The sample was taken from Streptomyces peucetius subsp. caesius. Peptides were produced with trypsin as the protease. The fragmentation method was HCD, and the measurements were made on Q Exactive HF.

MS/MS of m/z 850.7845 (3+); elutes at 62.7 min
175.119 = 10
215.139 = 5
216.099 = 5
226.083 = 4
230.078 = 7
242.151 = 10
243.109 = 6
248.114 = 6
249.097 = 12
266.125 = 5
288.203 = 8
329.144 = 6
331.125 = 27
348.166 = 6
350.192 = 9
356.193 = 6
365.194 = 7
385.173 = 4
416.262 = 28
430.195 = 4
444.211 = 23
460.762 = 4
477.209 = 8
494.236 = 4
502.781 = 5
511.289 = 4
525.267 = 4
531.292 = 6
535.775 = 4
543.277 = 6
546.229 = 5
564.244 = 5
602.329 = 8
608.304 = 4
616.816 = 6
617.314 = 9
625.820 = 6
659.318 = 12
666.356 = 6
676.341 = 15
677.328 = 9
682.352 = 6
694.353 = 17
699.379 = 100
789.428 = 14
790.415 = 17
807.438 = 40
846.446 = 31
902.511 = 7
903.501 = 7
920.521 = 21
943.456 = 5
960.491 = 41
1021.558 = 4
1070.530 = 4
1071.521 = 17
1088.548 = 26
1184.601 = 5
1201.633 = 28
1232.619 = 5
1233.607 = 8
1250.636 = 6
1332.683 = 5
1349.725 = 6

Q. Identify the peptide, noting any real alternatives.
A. QHVESLILTNDVLQNFPADQLR, probability 0.99

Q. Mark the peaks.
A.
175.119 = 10 y1
215.139 = 5 int LT
216.099 = 5 int TN
226.083 = 4 ?
230.078 = 7 int ND
242.151 = 10 int LQ
243.109 = 6 int QN
248.114 = 6 b2-H2O
249.097 = 12 b2-NH3
266.125 = 5 b2
288.203 = 8 y2
329.144 = 6 int NDV
331.125 = 27 int TND
348.166 = 6 b3-NH3
350.192 = 9 y6^2
356.193 = 6 int LQN
365.194 = 7 b3
385.173 = 4 ?
416.262 = 28 y3
430.195 = 4 int TNDV
444.211 = 23 int LTND
460.762 = 4 b8^2
477.209 = 8 b4-NH3
494.236 = 4 b4
502.781 = 5 ?
511.289 = 4 b9^2
525.267 = 4 int PADQL
531.292 = 6 y4
535.775 = 4 y9-H2O^2
543.277 = 6 ?
546.229 = 5 ?
564.244 = 5 b5-NH3
602.329 = 8 y5
608.304 = 4 ?
616.816 = 6 b11-H2O^2
617.314 = 9 b11-NH3^2
625.820 = 6 b11^2
659.318 = 12 ?
666.356 = 6 b12-H2O^2
676.341 = 15 b6-H2O
677.328 = 9 b6-NH3
682.352 = 6 y6-NH3
694.353 = 17 b6
699.379 = 100 y6
789.428 = 14 b7-H2O
790.415 = 17 b7-NH3
807.438 = 40 b7
846.446 = 31 y7
902.511 = 7 b8-H2O
903.501 = 7 b8-NH3
920.521 = 21 b8
943.456 = 5 y8-NH3
960.491 = 41 y8
1021.558 = 4 ?
1070.530 = 4 y9-H2O
1071.521 = 17 y9-NH3
1088.548 = 26 y9
1184.601 = 5 y10-NH3
1201.633 = 28 y10
1232.619 = 5 b11-H2O
1233.607 = 8 b11-NH3
1250.636 = 6 b11
1332.683 = 5 b12-NH3
1349.725 = 6 ?